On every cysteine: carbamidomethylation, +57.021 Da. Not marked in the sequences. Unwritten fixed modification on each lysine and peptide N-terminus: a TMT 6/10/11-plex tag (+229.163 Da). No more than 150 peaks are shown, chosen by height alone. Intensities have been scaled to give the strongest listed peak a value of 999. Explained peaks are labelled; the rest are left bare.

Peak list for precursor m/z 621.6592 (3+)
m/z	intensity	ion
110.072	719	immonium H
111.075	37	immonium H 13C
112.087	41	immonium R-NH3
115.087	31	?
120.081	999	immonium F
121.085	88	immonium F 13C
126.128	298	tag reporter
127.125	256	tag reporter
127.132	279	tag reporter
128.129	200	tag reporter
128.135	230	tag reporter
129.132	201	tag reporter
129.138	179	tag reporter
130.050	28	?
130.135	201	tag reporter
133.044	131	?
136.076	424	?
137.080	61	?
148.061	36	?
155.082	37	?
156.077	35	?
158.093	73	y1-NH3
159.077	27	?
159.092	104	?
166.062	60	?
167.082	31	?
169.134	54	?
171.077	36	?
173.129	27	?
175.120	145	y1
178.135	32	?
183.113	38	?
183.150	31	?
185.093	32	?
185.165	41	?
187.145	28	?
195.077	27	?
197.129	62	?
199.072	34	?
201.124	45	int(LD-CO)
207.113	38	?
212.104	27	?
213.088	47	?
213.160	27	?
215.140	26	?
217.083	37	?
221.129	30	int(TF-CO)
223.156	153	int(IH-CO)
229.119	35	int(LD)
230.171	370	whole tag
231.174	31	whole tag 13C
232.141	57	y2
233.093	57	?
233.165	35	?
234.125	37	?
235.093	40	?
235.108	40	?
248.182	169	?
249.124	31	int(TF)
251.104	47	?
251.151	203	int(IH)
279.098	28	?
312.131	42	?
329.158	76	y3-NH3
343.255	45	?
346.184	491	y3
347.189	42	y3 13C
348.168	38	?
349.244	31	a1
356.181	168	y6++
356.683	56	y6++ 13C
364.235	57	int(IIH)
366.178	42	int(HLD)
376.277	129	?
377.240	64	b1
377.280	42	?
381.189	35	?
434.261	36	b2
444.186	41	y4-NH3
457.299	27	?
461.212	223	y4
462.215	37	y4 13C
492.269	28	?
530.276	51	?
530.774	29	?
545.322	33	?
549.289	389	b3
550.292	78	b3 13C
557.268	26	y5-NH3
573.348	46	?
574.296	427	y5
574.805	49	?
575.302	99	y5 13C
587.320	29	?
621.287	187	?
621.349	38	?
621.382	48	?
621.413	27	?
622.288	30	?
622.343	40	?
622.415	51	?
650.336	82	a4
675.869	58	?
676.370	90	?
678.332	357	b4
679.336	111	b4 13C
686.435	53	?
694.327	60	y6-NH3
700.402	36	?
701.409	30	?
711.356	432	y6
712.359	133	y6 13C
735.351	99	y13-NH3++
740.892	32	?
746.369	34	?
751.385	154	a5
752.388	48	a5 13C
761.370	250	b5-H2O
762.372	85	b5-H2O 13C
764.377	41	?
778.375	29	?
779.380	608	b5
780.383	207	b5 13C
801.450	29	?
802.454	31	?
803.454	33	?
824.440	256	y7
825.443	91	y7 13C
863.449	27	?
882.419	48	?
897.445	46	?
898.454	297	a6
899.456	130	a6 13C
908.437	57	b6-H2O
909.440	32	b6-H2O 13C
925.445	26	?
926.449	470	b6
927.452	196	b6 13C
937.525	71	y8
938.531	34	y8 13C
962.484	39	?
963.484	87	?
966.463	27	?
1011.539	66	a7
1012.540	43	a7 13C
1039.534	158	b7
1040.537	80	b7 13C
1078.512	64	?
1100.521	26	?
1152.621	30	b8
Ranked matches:
1) FGN[Deamidated]ETFIIHLDNGR: 99%
PTMs: deamidation on N3 | Matched intensity: 75% | Cleavages seen: 13 of 13 | Measured neutral mass: 1861.956 Da

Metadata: Sample origin: Mus musculus. Conditions of this sample: strain: C57BL/6J; material: pancreatic islets.